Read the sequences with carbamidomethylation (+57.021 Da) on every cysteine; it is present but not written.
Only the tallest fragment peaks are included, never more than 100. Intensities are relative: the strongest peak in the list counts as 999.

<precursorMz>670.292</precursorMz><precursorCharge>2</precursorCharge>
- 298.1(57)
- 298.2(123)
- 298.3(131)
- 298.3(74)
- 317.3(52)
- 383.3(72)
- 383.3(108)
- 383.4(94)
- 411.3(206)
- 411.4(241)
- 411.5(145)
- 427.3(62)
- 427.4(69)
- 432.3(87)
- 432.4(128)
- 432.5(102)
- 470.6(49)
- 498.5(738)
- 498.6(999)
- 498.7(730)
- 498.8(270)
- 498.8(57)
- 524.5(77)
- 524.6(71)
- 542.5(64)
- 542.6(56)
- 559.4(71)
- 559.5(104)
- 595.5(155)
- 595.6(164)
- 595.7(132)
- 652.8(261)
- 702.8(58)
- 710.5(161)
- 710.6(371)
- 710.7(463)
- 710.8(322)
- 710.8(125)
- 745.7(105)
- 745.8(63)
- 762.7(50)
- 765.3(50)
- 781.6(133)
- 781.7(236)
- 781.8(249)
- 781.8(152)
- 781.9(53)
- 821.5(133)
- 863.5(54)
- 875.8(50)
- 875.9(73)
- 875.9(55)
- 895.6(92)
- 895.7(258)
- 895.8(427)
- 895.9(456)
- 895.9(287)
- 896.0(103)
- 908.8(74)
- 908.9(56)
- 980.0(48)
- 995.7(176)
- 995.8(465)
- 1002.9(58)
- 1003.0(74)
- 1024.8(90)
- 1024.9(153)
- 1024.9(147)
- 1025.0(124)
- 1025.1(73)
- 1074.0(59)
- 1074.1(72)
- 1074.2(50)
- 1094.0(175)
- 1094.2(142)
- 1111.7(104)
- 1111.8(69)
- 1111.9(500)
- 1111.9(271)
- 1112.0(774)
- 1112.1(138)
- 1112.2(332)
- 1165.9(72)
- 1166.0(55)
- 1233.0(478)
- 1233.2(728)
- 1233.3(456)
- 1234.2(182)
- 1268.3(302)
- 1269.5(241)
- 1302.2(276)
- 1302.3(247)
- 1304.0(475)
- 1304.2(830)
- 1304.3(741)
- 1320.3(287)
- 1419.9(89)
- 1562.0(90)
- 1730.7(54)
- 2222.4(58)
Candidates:
1. DLSENADYDAAR, probability 0.90
Mods: none
Molecular formula: C54H82N16O24
Calculated mass: 1338.5688 Da
Share of listed intensity explained: 14%
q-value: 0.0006
Protein match: Transcription elongation factor GreA (greA, Q6MTU9)
Residues: 42-53
Measured neutral mass: 1338.569 Da
Specificity: one end was not made by the enzyme
Peak assignments:
298.3: b3-H2O
317.3: y3
427.4: b4-H2O
432.4: y4
542.5: b5-NH3
559.5: b5
595.6: y5
710.7: y6
745.7: b7
781.8: y7
895.9: y8
908.8: b8
995.7: a9
1024.9: y9
1111.9: y10
1165.9: b11

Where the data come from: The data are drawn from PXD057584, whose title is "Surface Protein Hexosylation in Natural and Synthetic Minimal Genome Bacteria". Species listed for the study: Mycoplasmoides genitalium G37 and Mycoplasma mycoides subsp. capri str. GM12. Sample conditions: strain: JCVI-Syn3A; material: membrane-enriched cell fraction; genotype: synthetic minimal genome; medium: SP4 medium with 3 mg/mL maltose; time: stationary phase; extract: trypsin/Lys-C digest, C18 cleanup. The digesting enzyme was trypsin. The mass spectrometer was LTQ Orbitrap Velos Pro. The fragment scans are low resolution (about ±0.5 m/z).